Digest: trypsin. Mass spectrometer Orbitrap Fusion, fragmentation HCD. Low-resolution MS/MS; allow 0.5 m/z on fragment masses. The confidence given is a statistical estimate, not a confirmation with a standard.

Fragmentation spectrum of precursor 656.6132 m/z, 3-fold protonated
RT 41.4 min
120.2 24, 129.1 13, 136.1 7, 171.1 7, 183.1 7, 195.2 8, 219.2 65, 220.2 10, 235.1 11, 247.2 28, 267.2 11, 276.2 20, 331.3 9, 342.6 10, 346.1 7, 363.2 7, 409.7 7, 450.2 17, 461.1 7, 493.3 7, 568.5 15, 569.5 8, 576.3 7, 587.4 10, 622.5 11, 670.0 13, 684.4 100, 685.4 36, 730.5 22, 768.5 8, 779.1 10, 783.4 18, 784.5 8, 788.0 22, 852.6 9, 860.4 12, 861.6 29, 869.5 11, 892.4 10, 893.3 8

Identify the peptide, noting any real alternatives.
VFFDTDDDDDVPHSTSR
Confidence: 0.99
Other possibilities: none close

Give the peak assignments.
120.2 -> F immonium, 219.2 -> a(2), 247.2 -> b(2), 342.6 -> y(6) 2+, 346.1 -> y(3)-NH3, 363.2 -> y(3), 450.2 -> y(4), 587.4 -> y(5), 622.5 -> y(11) 2+, 684.4 -> y(6), 685.4 -> y(6) M+1, 730.5 -> y(13) 2+, 779.1 -> y(14)-H2O 2+, 783.4 -> y(7), 784.5 -> y(7) M+1, 788.0 -> y(14) 2+, 852.6 -> y(15)-H2O 2+, 861.6 -> y(15) 2+